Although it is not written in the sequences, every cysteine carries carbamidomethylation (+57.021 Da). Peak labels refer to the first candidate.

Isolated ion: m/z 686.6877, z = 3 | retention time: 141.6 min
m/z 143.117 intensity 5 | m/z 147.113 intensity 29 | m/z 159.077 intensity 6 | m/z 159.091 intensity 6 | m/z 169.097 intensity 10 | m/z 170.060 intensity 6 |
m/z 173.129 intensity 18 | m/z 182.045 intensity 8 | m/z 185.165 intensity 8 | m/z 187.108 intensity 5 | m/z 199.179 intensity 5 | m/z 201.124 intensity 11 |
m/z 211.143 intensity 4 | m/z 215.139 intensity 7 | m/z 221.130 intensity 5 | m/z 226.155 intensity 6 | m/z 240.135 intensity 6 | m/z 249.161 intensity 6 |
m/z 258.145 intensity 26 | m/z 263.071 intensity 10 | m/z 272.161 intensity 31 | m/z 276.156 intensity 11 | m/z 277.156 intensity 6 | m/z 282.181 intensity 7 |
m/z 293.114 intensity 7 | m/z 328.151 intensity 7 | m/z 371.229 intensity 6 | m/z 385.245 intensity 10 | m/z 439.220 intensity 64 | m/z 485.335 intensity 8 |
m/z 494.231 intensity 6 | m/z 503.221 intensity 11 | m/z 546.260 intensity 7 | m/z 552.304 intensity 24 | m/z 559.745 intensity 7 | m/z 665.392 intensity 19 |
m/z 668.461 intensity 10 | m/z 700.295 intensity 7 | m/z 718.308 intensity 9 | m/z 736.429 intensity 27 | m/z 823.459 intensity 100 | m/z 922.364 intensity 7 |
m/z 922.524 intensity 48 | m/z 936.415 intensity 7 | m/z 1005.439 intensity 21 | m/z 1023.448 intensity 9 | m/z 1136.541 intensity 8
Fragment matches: y7 = 823.46, y3 = 439.22, y8 = 922.52, int(ASL) = 272.16, y1 = 147.11, y6 = 736.43, y2-H2O = 258.15, y4 = 552.30, b9-H2O = 1005.44, y5 = 665.39, int(SL-CO) = 173.13, y2 = 276.16, b9-H2O^2 = 503.22, int(SL) = 201.12, int(SALL) = 385.25, int(VS-H2O) = 169.10, b2 = 263.07, b9 = 1023.45, b6 = 718.31, b10 = 1136.54, b8 = 936.42, int(PETFA) = 546.26, int(PET) = 328.15, int(YE) = 293.11, b6-H2O = 700.30, int(LY) = 277.16, int(LY-CO) = 249.16, int(AS) = 159.08, int(KP) = 226.16, int(ASLV) = 371.23, int(VS) = 187.11
Hits:
  DM[Oxidation]KPETFASLVSALLYEK (99%)
Formula: C93H148N20O30S | Mass error: +1.1 ppm | Explained intensity: 84% | Cleavages seen: 12 of 17 | Order not fixed by the main ion series: D1-M2, K3-T6, F7-A8

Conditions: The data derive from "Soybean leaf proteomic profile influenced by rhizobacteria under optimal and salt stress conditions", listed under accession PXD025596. Species: Glycine max. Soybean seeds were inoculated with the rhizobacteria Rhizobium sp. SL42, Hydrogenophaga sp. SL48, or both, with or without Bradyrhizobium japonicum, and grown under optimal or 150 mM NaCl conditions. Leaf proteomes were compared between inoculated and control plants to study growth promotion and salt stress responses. Sample conditions: material: leaf; setting: growth chamber, vermiculite; time: 28 days after planting. Peptides were produced with trypsin as the protease. Spectrometer: Q Exactive HF.